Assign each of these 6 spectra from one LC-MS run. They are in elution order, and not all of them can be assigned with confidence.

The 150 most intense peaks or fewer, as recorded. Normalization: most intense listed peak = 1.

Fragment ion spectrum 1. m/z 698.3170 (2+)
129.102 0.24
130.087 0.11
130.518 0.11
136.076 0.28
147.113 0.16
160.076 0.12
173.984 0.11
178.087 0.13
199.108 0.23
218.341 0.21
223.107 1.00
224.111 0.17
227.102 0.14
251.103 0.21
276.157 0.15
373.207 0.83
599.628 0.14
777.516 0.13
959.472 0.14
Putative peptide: SYGEDEQTIPEK
Conf.: 0.90
Mass error: -0.5 ppm
Measured neutral mass: 1394.619 Da
Ion assignments: [(129.102, "y1-H2O"), (130.087, "y1-NH3"), (136.076, "immonium Y"), (147.113, "y1"), (199.108, "int. PE-CO"), (223.107, "a2"), (224.111, "a2 iso1"), (227.102, "int. PE"), (251.103, "b2"), (276.157, "y2"), (373.207, "y3"), (959.472, "y8")]

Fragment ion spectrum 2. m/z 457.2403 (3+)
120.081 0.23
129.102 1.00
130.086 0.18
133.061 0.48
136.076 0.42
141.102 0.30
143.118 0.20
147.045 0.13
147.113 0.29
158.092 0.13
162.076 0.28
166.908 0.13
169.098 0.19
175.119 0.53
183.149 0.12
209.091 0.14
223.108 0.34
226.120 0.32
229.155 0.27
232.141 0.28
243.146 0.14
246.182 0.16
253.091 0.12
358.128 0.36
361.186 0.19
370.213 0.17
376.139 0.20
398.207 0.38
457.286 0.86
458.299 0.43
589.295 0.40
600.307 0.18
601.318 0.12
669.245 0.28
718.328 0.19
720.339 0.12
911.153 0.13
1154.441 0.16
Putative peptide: APAGLNKEEVEGR
Conf.: 0.99
Mass error: -0.5 ppm
Measured neutral mass: 1368.699 Da
Ion assignments: [(141.102, "a2"), (158.092, "y1-NH3"), (169.098, "b2"), (175.119, "y1"), (226.120, "int. PAG"), (232.141, "y2"), (361.186, "y3"), (589.295, "y5"), (601.318, "y11++"), (718.328, "y6")]

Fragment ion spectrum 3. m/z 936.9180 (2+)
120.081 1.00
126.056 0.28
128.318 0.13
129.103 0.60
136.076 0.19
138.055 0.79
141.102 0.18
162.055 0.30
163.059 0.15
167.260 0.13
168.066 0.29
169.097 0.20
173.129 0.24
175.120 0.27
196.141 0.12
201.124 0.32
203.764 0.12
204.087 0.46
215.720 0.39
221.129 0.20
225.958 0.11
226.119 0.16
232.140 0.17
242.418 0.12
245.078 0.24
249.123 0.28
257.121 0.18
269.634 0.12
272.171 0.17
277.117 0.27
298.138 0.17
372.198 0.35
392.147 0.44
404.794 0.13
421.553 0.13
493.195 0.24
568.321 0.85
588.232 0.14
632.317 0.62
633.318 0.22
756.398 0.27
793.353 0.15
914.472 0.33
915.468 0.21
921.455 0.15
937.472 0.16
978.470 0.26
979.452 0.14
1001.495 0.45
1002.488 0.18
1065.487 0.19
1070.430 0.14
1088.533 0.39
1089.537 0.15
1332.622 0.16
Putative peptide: VTFEDESSGTSTPVGM[Oxidation]GR
Conf.: 0.85
Mass error: +0.4 ppm
Measured neutral mass: 1871.821 Da
Ion assignments: [(120.081, "immonium F"), (173.129, "a2"), (175.120, "y1"), (201.124, "b2"), (232.140, "y2"), (372.198, "y4-CH4SO"), (392.147, "int. FED"), (493.195, "int. TFED"), (568.321, "y6-CH4SO"), (632.317, "y6"), (633.318, "y6 iso1"), (756.398, "y8-CH4SO"), (914.472, "y10-CH4SO"), (915.468, "y10-CH4SO iso1"), (921.455, "y9"), (978.470, "y10"), (1065.487, "y11"), (1088.533, "y12-CH4SO"), (1089.537, "y12-CH4SO iso1")]

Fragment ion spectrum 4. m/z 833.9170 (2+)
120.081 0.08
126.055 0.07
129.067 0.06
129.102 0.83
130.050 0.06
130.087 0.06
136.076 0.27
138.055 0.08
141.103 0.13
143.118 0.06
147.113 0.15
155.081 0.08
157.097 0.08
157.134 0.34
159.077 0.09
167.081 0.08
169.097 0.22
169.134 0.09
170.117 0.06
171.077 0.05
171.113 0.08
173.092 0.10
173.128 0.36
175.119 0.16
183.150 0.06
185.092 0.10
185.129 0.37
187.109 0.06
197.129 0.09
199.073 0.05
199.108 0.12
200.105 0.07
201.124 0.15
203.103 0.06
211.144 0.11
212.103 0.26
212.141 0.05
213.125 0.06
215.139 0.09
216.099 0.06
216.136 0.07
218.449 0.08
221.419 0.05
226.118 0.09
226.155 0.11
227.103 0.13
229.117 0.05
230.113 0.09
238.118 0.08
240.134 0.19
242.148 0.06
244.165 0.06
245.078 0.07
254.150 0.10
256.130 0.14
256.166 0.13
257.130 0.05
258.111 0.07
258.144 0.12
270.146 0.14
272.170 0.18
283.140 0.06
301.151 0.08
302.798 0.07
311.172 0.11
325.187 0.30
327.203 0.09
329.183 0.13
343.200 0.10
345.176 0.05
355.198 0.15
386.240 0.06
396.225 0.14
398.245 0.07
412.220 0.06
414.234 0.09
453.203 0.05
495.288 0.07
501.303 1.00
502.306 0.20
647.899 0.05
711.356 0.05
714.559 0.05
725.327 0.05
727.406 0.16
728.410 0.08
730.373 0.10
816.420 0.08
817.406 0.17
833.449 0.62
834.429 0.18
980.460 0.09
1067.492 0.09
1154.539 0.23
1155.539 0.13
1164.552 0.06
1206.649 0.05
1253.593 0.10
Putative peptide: ALASAVSSYSGGDPSAVK
Conf.: 0.99
Mass error: -0.9 ppm
Measured neutral mass: 1665.819 Da
Ion assignments: [(129.102, "y1-H2O"), (130.087, "y1-NH3"), (136.076, "immonium Y"), (147.113, "y1"), (157.134, "a2"), (185.129, "b2"), (212.103, "int. ASA-H2O"), (230.113, "int. ASA"), (238.118, "int. PSA-H2O"), (240.134, "int. SAV-H2O"), (256.130, "int. PSA"), (256.166, "b3"), (258.144, "int. SAV"), (325.187, "b4-H2O"), (329.183, "int. ASAV"), (343.200, "b4"), (345.176, "int. SAVS"), (355.198, "int. PSAV"), (386.240, "y4-H2O"), (396.225, "b5-H2O"), (414.234, "b5"), (495.288, "b6-H2O"), (501.303, "y5"), (502.306, "y5 iso1"), (730.373, "y8"), (817.406, "y9"), (980.460, "y10"), (1067.492, "y11"), (1154.539, "y12"), (1155.539, "y12 iso1"), (1253.593, "y13")]

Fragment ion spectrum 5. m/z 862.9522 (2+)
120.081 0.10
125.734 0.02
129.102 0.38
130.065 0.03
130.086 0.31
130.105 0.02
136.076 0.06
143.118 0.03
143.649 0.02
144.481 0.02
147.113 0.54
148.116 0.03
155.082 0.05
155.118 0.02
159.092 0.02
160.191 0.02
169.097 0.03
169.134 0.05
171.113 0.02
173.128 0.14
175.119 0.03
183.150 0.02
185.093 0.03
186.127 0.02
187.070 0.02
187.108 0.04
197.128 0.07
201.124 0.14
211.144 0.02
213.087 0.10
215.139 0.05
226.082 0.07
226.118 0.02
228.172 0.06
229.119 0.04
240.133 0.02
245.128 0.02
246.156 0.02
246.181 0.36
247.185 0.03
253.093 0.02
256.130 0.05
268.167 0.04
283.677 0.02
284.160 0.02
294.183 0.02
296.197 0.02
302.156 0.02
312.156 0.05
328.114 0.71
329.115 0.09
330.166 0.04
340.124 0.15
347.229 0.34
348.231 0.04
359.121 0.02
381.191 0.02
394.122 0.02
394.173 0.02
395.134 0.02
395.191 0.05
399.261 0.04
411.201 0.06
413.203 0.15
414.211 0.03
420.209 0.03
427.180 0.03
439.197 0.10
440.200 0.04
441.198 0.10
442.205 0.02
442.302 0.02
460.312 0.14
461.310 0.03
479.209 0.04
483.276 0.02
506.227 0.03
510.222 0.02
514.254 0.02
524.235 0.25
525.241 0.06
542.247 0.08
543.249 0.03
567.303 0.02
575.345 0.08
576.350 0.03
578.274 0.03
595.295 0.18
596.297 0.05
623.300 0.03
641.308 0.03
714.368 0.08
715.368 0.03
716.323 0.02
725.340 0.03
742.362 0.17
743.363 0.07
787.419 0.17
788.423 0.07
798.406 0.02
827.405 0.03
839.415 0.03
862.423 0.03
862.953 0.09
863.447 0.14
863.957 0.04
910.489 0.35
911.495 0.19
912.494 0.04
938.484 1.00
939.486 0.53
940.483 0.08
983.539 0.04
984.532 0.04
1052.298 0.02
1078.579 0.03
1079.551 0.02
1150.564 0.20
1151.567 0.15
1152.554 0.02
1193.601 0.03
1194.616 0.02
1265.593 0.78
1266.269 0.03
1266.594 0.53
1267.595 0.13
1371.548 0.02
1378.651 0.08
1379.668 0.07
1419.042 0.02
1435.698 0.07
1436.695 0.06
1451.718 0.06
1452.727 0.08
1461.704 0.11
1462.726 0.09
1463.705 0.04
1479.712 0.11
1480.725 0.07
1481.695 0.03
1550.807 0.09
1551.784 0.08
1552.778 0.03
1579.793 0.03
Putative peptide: GN[Ammonia-loss]ANVRFPVPDDITVK
Conf.: 0.65
Alternatives: GNAN[Ammonia-loss]VRFPVPDDITVK - 0.10
Measured neutral mass: 1723.890 Da
Ion assignments for the first candidate: [(120.081, "immonium F"), (129.102, "y1-H2O"), (130.086, "y1-NH3"), (130.105, "y1-H2O iso1"), (147.113, "y1"), (148.116, "y1 iso1"), (169.134, "int. PV-CO"), (173.128, "int. TV-CO"), (185.093, "int. PD-CO"), (197.128, "int. PV"), (201.124, "int. TV"), (213.087, "int. PD"), (215.139, "int. IT"), (226.082, "b3"), (228.172, "y2-H2O"), (229.119, "int. DI"), (245.128, "int. FP"), (246.181, "y2"), (247.185, "y2 iso1"), (294.183, "int. PVP"), (312.156, "int. VPD"), (328.114, "int. PDD"), (329.115, "int. PDD iso1"), (330.166, "int. DIT"), (340.124, "b4"), (347.229, "y3"), (348.231, "y3 iso1"), (411.201, "a5"), (420.209, "b8++"), (427.180, "int. VPDD"), (439.197, "b5"), (440.200, "b5 iso1"), (441.198, "int. PDDI"), (442.205, "int. PDDI iso1"), (442.302, "y4-H2O"), (460.312, "y4"), (524.235, "int. PVPDD"), (525.241, "int. PVPDD iso1"), (542.247, "int. PDDIT"), (543.249, "int. PDDIT iso1"), (567.303, "a6"), (575.345, "y5"), (576.350, "y5 iso1"), (595.295, "b6"), (596.297, "b6 iso1"), (714.368, "a7"), (715.368, "a7 iso1"), (725.340, "b7-NH3"), (742.362, "b7"), (743.363, "b7 iso1"), (787.419, "y7"), (788.423, "y7 iso1"), (839.415, "b8"), (862.953, "precursor++"), (863.447, "precursor++ iso1"), (910.489, "a9"), (911.495, "a9 iso1"), (912.494, "a9 iso2"), (938.484, "b9"), (939.486, "b9 iso1"), (940.483, "b9 iso2"), (983.539, "y9"), (1150.564, "b11"), (1151.567, "b11 iso1"), (1265.593, "b12"), (1266.594, "b12 iso1"), (1267.595, "b12 iso2"), (1451.718, "a14"), (1452.727, "a14 iso1"), (1461.704, "b14-H2O"), (1479.712, "b14"), (1480.725, "b14 iso1")]

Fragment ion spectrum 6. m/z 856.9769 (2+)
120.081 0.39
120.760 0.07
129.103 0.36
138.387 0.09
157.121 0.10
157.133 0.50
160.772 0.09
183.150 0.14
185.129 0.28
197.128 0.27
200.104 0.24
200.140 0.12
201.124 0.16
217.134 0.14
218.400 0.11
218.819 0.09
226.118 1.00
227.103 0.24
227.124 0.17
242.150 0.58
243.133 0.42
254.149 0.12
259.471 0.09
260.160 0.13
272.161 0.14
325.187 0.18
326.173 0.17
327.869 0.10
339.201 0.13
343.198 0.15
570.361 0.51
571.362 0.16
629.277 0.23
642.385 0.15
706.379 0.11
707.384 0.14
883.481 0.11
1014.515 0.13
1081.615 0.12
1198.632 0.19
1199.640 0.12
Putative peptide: AISAKVPESLSDIAAQL
Conf.: 0.90
Mass error: +2.1 ppm
Measured neutral mass: 1711.939 Da
Ion assignments: [(157.133, "a2"), (185.129, "b2"), (242.150, "y2-H2O"), (243.133, "y2-NH3"), (254.149, "b3-H2O"), (260.160, "y2"), (272.161, "b3"), (325.187, "b4-H2O"), (326.173, "int. VPE"), (343.198, "b4"), (570.361, "b6"), (571.362, "b6 iso1"), (629.277, "int. PESLSD"), (883.481, "b9"), (1198.632, "b12"), (1199.640, "b12 iso1")]

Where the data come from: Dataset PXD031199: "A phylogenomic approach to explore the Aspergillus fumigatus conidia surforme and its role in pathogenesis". Sample conditions: material: conidial surface peptides (trypsin shaving); medium: potato dextrose agar. Proteolysis was carried out with trypsin. The experiment used Q Exactive HF as its mass spectrometer.